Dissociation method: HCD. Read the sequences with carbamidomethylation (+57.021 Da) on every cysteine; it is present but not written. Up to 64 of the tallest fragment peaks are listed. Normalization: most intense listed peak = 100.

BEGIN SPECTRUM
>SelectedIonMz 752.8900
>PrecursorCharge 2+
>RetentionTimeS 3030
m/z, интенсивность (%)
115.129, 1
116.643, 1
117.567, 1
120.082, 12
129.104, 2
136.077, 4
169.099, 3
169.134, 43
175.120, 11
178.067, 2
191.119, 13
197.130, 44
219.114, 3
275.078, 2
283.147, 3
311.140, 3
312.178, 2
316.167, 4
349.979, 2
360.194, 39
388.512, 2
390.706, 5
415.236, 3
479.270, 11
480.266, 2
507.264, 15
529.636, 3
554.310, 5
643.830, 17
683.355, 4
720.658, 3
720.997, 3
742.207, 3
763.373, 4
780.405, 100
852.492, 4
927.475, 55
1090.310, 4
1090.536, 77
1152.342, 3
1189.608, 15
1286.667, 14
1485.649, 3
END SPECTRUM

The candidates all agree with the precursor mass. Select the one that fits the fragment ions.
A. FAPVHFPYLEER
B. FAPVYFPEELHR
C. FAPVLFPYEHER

Option B. Count the b and y ions that match: 8 for A, 14 for B and 8 for C.

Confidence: 0.99
Peak identities:
ion	m/z
y6	780.405
y8	1090.536
y7	927.475
int PV	197.130
int PV-CO	169.134
int PVY	360.194
y10²⁺	643.830
int PVYF	507.264
y9	1189.608
y10	1286.667
a2	191.119
immonium F	120.082
y1	175.120
y4	554.310
y6²⁺	390.706
y6-NH3	763.373
immonium Y	136.077
b3	316.167
y5	683.355
int YF-CO	283.147
b2	219.114
b4	415.236
int AP	169.099
int YF	311.140
y2	312.178